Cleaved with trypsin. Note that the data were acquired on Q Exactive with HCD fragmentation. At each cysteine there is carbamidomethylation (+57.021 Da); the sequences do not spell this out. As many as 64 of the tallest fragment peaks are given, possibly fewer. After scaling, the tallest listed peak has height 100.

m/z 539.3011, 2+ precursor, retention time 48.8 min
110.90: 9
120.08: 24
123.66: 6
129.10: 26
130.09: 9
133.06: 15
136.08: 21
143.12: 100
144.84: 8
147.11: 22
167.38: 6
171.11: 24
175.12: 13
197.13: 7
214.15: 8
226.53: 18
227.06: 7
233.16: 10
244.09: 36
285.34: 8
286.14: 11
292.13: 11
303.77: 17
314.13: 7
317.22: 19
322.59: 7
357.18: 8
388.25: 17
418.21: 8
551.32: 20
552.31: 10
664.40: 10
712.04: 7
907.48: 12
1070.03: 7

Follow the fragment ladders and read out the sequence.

The precursor ion at m/z 539.3011 carries charge 2+, so its neutral mass is 1076.588 Da.

y ions in order from the C-terminus, measured from water plus a proton (19.018):
y1 147.11: +128.09 = K
y3 317.22: +170.11 = a gap (could be A + V, or G + L/I, in either order)
y4 388.25: +71.03 = A
y5 551.32: +163.07 = Y
y6 664.40: +113.08 = L/I
y8 907.48: +243.08 = a gap (could be D + Q, or E + N, in either order)
From the final y ion to the full peptide (MH+): 170.11 = a gap (could be A + V, or G + L/I, in either order)

b series, N-terminal end first, starting from the mass of a proton (1.007):
b2 171.11: +170.10 = a gap (could be A + V, or G + L/I, in either order)
b3 286.14: +115.03 = D

Given the precursor mass, the b ion at 286.14 and the y ion at 664.40 break bonds that are 128.06 apart: Q

Combined: [gap 170.10]DQLYA[gap 170.11]K. These steps give only the mass of each gap. Mass does not tell L from I, so L stands for either.

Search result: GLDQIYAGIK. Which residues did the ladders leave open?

170.10 Da is GL, whose residues add up to 170.106.
170.11 Da is GI, whose residues add up to 170.106.
Calculated mass 1076.587 Da; observed 1076.588 Da.

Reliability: 99%
Labelled peaks: y1-H2O (129.10); y1-NH3 (130.09); Imm-Y (136.08); a2 (143.12); y1 (147.11); b2 (171.11); int(DQ) (244.09); b3 (286.14); int(YAG) (292.13); y3 (317.22); int(LDQ) (357.18); y4 (388.25); y5 (551.32); y6 (664.40); y8 (907.48)